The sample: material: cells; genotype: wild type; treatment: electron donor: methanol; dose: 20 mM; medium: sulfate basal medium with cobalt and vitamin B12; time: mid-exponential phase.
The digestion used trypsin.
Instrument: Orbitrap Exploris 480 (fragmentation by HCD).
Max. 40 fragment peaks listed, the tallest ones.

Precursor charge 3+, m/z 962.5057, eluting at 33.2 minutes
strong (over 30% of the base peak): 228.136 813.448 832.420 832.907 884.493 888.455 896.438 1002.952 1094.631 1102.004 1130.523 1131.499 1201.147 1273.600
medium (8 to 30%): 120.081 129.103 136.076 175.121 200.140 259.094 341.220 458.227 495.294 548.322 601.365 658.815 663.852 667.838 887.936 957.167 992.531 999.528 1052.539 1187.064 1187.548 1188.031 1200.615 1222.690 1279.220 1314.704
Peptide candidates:
1) EEAGVFVRPPHDITDQPIAPDLAELR (90%)
PTMs: none | Error: +8.1 ppm | Explained intensity: 49% | Bonds covered: 10 of 25 | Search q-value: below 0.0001 | Neutral mass: 2884.495 Da | Order not fixed by the main ion series: A3-V5, F6-R8, P9-D12, I13-D15, P17-I18, P20-D21, L22-L25
Annotation: {"120.081": "imm. F", "175.121": "y1", "228.136": "internal AGV", "259.094": "b2", "458.227": "internal ITDQ", "601.365": "y5", "658.815": "b12-18^2", "667.838": "b12^2", "813.448": "y7", "832.420": "b15^2", "884.493": "y8", "887.936": "b16-17^2", "888.455": "b8", "896.438": "b16^2", "999.528": "y18^2", "1094.631": "y10", "1200.615": "y21^2", "1222.690": "y11"}